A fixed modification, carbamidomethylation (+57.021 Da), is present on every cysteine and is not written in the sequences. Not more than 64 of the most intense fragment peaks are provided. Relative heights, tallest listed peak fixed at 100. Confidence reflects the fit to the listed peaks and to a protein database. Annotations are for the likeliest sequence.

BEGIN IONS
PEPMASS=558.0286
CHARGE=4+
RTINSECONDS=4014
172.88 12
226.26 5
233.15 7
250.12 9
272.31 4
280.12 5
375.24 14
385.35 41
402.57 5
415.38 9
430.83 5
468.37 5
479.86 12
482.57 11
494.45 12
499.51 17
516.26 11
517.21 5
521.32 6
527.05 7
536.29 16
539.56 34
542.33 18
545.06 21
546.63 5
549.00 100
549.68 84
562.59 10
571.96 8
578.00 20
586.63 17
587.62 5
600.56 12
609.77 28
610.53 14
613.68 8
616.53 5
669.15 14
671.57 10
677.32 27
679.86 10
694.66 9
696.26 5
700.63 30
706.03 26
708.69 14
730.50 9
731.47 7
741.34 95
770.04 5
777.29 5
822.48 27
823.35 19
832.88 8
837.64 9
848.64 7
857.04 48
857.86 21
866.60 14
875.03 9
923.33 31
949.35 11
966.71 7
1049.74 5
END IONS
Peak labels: y3 +PLR at 385.35; y4 +N at 499.51; y5 +S at 586.63; y8²⁺ +DAY at 468.37; b7²⁺ at 430.83; b13²⁺ at 741.34; b14²⁺ +Y at 822.48; b14³⁺ at 549.00; b16²⁺ +SN at 923.33; y18-H2O²⁺ at 1049.74; b15-H2O²⁺ at 857.04; y17³⁺ or y12-NH3²⁺ at 677.32; y5 isotope at 587.62
Possible peptides:
* LSCHFSQAIHLDAYSNPLR | 99%
Modifications: only the fixed ones
Theoretical neutral mass: 2228.0797 Da
Precursor error: +2.5 ppm
Cleavages seen: 6 of 18
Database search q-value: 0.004
Neutral mass: 2228.085 Da
Residues whose order the peaks leave open: L1-Q7, A8-L11, D12-A13, P17-R19

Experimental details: The sample was taken from Oncorhynchus mykiss. Eggs bead-pulverized in 1% SDS; 100 µg protein run briefly into SDS-PAGE, lanes cut, reduced, alkylated, trypsin in-gel digested; nanoLC C18 60 min gradient, Orbitrap top-4 data-dependent acquisition. Experimental condition: material: egg; extract: 1% SDS lysate, in-gel trypsin digest. Digestion of the proteins employed trypsin. Fragment spectra were generated by CID and measured on LTQ Orbitrap Elite. Expect fragment mass errors of up to 0.5 m/z.